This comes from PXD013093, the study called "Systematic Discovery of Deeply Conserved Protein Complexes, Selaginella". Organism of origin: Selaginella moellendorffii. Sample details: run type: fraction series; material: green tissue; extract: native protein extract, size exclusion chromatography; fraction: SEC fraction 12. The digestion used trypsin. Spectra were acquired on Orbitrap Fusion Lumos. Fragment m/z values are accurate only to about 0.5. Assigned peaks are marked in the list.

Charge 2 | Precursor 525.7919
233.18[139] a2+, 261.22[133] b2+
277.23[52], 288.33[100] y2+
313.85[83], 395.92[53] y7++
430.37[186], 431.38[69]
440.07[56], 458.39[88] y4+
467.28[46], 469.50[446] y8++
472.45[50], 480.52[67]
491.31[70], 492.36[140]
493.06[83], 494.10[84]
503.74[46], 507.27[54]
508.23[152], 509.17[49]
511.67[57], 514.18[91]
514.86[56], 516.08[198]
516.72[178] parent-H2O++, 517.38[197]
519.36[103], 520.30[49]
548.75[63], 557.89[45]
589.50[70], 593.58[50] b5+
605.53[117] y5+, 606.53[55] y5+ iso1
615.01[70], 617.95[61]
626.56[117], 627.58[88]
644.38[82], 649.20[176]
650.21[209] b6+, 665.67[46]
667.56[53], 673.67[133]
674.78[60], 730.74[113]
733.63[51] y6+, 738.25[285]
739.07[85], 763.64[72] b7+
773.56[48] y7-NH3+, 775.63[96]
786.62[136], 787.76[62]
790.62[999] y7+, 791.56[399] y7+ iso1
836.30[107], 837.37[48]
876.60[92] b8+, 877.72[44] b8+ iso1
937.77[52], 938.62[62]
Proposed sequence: IFGQM(+15.99)GIIR
ID confidence: 0.99
PTMs: oxidation on M5 | Error: +0.1 ppm | Share of listed intensity explained: 44% | Bonds covered: 8 of 8 | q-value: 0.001 | Order not fixed by the main ion series: none